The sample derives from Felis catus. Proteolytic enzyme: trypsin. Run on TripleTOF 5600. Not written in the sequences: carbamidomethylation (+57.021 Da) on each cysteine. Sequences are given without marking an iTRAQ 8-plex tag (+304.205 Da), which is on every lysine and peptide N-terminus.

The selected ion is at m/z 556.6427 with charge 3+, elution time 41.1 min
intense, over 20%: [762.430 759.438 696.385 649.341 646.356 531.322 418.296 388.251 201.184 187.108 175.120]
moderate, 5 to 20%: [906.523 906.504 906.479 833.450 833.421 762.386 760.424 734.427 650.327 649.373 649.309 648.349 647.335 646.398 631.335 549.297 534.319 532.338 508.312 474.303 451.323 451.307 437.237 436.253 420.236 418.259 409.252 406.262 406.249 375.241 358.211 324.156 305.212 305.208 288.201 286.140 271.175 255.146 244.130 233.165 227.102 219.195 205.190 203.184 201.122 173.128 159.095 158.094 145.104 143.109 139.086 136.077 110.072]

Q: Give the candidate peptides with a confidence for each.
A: TQDLFLDGVSLR - 99%

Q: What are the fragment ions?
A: 158.094 -> y1-17 | 173.128 -> int(SL-28) | 175.120 -> y1 | 187.108 -> int(VS) | 201.122 -> int(SL) | 244.130 -> int(GVS) | 271.175 -> y2-17 | 286.140 -> int(LDG) | 288.201 -> y2 | 305.212 -> whole tag | 358.211 -> y3-17 | 375.241 -> y3 | 406.262 -> b1 | 474.303 -> y4 | 531.322 -> y5 | 534.319 -> b2 | 631.335 -> b3-18 | 646.356 -> y6 | 649.341 -> b3 | 759.438 -> y7 | 762.430 -> b4 | 906.504 -> y8

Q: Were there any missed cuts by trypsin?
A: The peptide contains none.

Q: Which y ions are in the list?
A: y1, y2, y3, y4, y5, y6, y7 and y8.

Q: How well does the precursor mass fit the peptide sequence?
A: The calculated m/z is 556.6472, so the error is -8.0 ppm.

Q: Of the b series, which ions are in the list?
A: b1, b2, b3 and b4.